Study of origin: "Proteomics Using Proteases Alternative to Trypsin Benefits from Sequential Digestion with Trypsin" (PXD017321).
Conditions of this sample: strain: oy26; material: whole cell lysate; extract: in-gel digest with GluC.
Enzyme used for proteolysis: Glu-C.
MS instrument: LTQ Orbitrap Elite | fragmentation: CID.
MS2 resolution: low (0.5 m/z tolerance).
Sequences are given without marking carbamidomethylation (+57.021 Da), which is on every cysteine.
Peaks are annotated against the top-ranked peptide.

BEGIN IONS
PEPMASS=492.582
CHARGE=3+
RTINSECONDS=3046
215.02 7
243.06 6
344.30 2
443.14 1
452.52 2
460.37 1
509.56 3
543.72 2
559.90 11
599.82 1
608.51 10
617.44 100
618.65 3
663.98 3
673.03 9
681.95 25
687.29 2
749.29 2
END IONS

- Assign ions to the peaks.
  617.44 (y11(2+)) | 681.95 (y12(2+)) | 559.90 (y10(2+)) | 608.51 (y11-H2O(2+)) | 673.03 (y12-H2O(2+)) | 215.02 (a2) | 243.06 (b2) | 509.56 (y9(2+)) | 344.30 (y6(2+))

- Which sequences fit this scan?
  * LEDTNTDALRKAE (0.99)

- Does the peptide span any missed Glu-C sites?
  Yes: after E2 (1 in all).

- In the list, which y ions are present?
  y6, y9, y10, y11 and y12.

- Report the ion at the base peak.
  m/z 617.44 is identified as y11(2+), representing the last 11 residues (DTNTDALRKAE), charge 2+.